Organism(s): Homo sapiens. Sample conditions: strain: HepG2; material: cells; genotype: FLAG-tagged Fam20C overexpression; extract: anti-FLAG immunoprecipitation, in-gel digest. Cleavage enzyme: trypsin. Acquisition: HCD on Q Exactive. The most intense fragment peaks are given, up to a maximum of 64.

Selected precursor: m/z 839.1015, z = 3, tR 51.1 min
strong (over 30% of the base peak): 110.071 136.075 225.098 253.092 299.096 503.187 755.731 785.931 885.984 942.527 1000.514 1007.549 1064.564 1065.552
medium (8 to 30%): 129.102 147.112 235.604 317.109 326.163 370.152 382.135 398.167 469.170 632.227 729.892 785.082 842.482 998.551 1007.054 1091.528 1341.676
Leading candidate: YSHDELSILVPLQQC[Carbamidomethyl]C[Carbamidomethyl]RIRK
P(correct): 0.90
Molecular formula: C108H179N33O32S2
Monoisotopic mass: 2514.2835 Da
Precursor mass error: -0.3 ppm
Explained intensity: 77%
Cleavages seen: 8 of 19
Taxon: Homo sapiens
Precursor neutral mass: 2514.283 Da
Order not fixed by the main ion series: Y1-S2, L9-R19
Peak identities: 147.11 -> y1, 785.93 -> y12^2, 842.48 -> y13^2, 885.98 -> y14^2, 942.53 -> y15^2, 1007.05 -> y16^2, 1064.56 -> y17^2, 755.73 -> y18^3, 503.19 -> b4, 632.23 -> b5, 129.10 -> y1-H2O, 1341.68 -> y10-NH3, 998.55 -> y16-NH3^2, 370.15 -> b3-H2O, 225.10 -> internal-SH, 253.09 -> internal-HD, 382.14 -> internal-HDE, 110.07 -> immonium H, 136.08 -> immonium Y, 1007.55 -> y16^2 13C